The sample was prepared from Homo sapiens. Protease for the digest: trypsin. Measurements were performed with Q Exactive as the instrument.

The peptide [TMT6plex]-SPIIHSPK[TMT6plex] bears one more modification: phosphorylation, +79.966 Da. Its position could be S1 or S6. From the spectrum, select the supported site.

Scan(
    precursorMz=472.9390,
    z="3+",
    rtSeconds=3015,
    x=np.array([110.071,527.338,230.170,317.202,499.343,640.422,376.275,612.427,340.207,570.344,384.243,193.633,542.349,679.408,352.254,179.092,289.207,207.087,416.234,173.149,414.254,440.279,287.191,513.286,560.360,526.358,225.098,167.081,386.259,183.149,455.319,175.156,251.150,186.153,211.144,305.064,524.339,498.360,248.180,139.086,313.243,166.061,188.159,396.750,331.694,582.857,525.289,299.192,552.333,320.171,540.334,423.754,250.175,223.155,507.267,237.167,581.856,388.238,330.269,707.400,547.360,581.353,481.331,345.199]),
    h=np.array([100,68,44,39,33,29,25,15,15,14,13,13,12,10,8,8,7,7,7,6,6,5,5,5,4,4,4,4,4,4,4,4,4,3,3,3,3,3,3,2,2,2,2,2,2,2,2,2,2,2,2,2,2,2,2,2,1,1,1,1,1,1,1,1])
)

With the modification at S6, the peptide reads [TMT6plex]-SPIIHS[Phospho]PK[TMT6plex]. S6 fits b1 at 317.202, b3 at 527.338 and b4 at 640.422; the alternative, S1, fails to.

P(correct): 99%
Fragment ions: 110.071 immonium H, 183.149 int. PI-CO, 211.144 int. PI, 223.155 int. IH-CO, 230.170 intact tag, 237.167 y2++, 251.150 int. IH, 289.207 a1, 305.064 int. HS[Phospho], 317.202 b1, 340.207 y4-H3PO4++, 376.275 y1, 386.259 a2, 396.750 y5-H3PO4++, 414.254 b2, 423.754 b6-H3PO4++, 440.279 precursor-H3PO4+++, 455.319 y2-H2O, 499.343 a3, 527.338 b3, 542.349 y3-H3PO4, 612.427 a4, 640.422 b4, 679.408 y4-H3PO4